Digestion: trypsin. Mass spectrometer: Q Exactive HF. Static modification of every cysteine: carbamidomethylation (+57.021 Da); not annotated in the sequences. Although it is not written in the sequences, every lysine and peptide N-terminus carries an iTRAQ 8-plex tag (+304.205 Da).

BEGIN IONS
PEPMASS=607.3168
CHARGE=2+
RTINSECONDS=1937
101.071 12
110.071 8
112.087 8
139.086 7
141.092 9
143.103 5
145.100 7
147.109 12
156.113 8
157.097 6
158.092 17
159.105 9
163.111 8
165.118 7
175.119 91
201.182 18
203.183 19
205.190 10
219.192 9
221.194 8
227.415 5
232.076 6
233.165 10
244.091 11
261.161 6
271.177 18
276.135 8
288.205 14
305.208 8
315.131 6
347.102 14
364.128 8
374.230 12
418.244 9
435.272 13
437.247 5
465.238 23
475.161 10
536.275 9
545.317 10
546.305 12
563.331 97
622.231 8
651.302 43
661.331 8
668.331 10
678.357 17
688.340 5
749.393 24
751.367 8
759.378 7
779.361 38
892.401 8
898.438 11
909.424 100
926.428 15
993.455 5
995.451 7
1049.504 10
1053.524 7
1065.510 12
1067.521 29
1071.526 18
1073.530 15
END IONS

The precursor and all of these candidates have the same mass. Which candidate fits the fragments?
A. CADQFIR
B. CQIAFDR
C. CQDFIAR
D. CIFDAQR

A, that is, CADQFIR.

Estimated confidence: high
Fragment assignments: imm. Q (101.071), imm. R-NH3 (112.087), y1-NH3 (158.092), y1 (175.119), int(FI-CO) (233.165), int(DQ) (244.091), int(FI) (261.161), y2-NH3 (271.177), int(QF) (276.135), y2 (288.205), int(ADQ) (315.131), y3-NH3 (418.244), y3 (435.272), a1 (437.247), b1 (465.238), b2 (536.275), y4-H2O (545.317), y4-NH3 (546.305), y4 (563.331), b3 (651.302), y5-NH3 (661.331), y5 (678.357), y6 (749.393), a4 (751.367), b4 (779.361), a5 (898.438), b5-NH3 (909.424), b5 (926.428)